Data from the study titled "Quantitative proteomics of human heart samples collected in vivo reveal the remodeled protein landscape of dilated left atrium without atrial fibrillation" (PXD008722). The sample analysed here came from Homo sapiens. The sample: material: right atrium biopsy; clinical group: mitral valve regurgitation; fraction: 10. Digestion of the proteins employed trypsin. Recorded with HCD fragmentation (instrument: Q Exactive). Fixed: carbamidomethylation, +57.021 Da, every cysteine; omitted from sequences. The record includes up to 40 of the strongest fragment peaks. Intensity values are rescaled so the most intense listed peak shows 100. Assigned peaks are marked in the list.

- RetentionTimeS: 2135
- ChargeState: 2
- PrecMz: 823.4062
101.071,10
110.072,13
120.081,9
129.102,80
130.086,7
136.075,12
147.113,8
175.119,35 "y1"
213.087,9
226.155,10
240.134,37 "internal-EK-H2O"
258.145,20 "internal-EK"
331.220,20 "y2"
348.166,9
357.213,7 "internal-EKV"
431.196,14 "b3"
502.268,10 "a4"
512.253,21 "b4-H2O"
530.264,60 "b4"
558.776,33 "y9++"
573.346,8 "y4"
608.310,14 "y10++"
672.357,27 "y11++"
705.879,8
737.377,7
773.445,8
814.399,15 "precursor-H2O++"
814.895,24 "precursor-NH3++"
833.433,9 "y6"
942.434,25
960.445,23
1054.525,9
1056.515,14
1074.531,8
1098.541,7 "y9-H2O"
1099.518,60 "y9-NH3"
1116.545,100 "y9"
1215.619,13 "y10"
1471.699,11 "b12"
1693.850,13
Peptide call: [+42.0106]-MEKVPGEMEIERR
Confidence in the match: confident
PTMs: acetylation on the N-terminus
Error: +0.9 ppm
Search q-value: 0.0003
Protein match: Cytoglobin (CYGB, Q8WWM9)
Location: 1-13
Stretches of unproven order: M1-E2, P5-E7, M8-E9, I10-E11